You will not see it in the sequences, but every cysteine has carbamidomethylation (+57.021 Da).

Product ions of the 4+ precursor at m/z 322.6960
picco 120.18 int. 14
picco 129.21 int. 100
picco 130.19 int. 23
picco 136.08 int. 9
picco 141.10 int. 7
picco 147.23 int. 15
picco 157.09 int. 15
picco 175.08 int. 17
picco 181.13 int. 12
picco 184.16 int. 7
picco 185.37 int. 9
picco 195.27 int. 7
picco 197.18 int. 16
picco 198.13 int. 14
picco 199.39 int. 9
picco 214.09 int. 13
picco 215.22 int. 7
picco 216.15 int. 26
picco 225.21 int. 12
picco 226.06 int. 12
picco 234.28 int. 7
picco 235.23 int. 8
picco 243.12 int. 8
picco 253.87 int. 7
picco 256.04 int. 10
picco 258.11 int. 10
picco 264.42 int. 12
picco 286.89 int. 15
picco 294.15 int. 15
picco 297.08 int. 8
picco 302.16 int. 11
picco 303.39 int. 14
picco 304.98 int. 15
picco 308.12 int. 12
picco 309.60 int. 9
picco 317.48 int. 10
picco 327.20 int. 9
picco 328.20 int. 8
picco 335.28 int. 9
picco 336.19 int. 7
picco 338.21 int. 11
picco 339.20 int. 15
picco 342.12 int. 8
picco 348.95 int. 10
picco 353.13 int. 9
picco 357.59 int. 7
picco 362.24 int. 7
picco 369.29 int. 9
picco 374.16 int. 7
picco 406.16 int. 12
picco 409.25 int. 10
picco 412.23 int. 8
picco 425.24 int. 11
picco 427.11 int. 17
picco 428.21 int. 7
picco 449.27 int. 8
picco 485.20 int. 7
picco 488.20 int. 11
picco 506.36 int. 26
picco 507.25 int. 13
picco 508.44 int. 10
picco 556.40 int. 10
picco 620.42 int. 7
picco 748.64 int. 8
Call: LANKLELGSSKK - 0.99
Modified residues: none
Chemical formula: C56H102N16O18
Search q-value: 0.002
Measured neutral mass: 1286.755 Da
Peak labels:
147.23: y(1)
362.24: y(3)
449.27: y(4)
506.36: y(5)
253.87: y(5)++
748.64: y(7)
335.28: b(6)++
129.21: y(1)-H2O
157.09: a(2)

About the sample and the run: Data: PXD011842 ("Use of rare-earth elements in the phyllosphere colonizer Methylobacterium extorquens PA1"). Biological source: Methylorubrum extorquens PA1. Conditions of this sample: strain: PA1; material: bacterial cells. Proteolytic enzyme: trypsin. Mass spectrometer: Orbitrap Fusion. Fragmentation method: HCD. Expect fragment mass errors of up to 0.5 m/z.